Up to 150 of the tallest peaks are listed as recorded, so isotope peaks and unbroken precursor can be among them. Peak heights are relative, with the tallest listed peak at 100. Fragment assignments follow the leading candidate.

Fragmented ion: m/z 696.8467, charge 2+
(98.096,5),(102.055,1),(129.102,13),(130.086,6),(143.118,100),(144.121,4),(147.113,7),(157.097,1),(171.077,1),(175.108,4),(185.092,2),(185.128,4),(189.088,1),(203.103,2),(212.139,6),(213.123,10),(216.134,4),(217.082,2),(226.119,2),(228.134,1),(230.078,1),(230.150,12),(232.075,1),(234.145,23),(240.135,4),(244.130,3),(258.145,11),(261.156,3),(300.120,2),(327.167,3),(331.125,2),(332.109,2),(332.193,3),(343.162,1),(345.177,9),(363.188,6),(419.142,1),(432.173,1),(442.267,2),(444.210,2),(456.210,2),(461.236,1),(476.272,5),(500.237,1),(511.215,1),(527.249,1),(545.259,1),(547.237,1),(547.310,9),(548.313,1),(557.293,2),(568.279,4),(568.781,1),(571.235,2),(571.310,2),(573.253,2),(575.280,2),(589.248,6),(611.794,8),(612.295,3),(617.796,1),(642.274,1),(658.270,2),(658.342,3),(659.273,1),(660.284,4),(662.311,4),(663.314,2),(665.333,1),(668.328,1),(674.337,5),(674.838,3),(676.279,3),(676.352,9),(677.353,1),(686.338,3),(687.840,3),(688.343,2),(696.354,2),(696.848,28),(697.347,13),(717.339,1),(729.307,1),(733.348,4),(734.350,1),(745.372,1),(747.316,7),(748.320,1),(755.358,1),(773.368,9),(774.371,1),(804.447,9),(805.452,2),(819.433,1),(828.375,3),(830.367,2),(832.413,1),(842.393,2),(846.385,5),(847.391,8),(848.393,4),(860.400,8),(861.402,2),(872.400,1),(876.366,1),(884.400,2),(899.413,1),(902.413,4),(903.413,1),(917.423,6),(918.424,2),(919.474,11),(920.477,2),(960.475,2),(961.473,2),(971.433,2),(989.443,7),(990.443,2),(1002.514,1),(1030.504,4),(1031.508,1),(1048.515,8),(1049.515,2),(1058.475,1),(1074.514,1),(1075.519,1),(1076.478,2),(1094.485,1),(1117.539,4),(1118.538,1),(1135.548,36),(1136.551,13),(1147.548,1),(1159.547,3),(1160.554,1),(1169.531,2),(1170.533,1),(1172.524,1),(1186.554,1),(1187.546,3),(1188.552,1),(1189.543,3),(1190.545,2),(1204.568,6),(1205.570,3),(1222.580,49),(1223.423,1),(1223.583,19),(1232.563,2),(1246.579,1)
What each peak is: y1+ +K (147.113) | y9+ (919.474) | y10+ +E (1048.515) | y11+ +S (1135.548) | y11++ (568.279) | y12+ +S (1222.580) | y12++ (611.794) | b3+ +IGS (258.145) | b4+ +S (345.177) | b13+ (1246.579) | y1-H2O+ (129.102) | y1-NH3+ (130.086) | y2-H2O+ (244.130) | y10-H2O+ (1030.504) | y11-H2O+ (1117.539) | y12-H2O+ (1204.568) | b3-H2O+ (240.135) | b4-H2O+ (327.167) | b5-H2O+ (456.210) | b9-H2O+ (872.400) | a2+ (143.118) | a3+ (230.150) | parent-H2O++ (687.840) | parent++ (696.848) | internal-TS-H2O (171.077) | internal-AL (185.128) | internal-TS (189.088) | internal-SE (217.082) | immonium E (102.055) | a2+ isotope (144.121) | y11++ isotope (568.781) | y12++ isotope (612.295) | parent-H2O++ isotope (688.343) | parent++ isotope (697.347) | y9+ isotope (920.477) | y10-H2O+ isotope (1031.508) | y10+ isotope (1049.515) | y11-H2O+ isotope (1118.538) | y11+ isotope (1136.551) | y12-H2O+ isotope (1205.570) | y12+ isotope (1223.583)
Proposed sequence: IGSSETSN(deam)LGALN(deam)K
Posterior probability: 0.99
Elemental formula: C57H97N15O25; Calculated monoisotopic mass: 1391.6780 Da; Mass error: +0.6 ppm; Matched intensity: 57%; Bonds covered: 5 of 13; Observed mass: 1391.679 Da

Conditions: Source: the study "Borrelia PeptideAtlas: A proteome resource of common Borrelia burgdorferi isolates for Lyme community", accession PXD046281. In terms of species, the sample is from Borreliella burgdorferi. Conditions of this sample: run type: fraction series; strain: B31-5A4; extract: total proteome, high pH reversed-phase fractionation; fraction: fraction 5.